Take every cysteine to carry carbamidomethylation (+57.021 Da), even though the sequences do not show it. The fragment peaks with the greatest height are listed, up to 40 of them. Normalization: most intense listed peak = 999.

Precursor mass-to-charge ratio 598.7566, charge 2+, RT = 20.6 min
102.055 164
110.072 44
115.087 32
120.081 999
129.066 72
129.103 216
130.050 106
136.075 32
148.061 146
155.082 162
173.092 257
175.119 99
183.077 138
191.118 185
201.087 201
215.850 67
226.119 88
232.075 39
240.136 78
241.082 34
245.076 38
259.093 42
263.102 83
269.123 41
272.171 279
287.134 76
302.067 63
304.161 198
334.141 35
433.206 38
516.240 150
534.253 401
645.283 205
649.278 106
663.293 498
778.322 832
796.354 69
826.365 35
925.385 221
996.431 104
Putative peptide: EAAFDETERE 99%
Formula: C49H73N13O22
Calculated monoisotopic mass: 1195.4993 Da
Precursor mass error: -0.6 ppm
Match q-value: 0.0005
Precursor neutral mass: 1195.499 Da
Cleavage: one end was not made by the enzyme
Fragment matches: 148.061 = y(1); 304.161 = y(2); 433.206 = y(3); 534.253 = y(4); 663.293 = y(5); 778.322 = y(6); 925.385 = y(7); 996.431 = y(8); 201.087 = b(2); 130.050 = y(1)-H2O; 287.134 = y(2)-NH3; 516.240 = y(4)-H2O; 645.283 = y(5)-H2O; 183.077 = b(2)-H2O; 102.055 = a(1); 173.092 = a(2); 245.076 = internal-DE; 263.102 = internal-FD; 334.141 = internal-AFD; 120.081 = imm(F)

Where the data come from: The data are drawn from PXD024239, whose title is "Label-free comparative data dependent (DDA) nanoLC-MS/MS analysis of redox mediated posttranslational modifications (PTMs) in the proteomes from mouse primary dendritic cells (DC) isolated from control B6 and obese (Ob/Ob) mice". Biological source: Mus musculus. The study asks whether obesity and type 2 diabetes-like metabolic conditions increase glycation, glycoxidation and carbonylation of proteins in antigen presenting cells. Dendritic cells were isolated from leptin-deficient Ob/Ob mice and age-matched C57BL/6 controls in biological triplicates, and label-free bottom-up proteomics mapped redox-mediated post-translational modifications. Protease: trypsin. These spectra were measured on Q Exactive HF.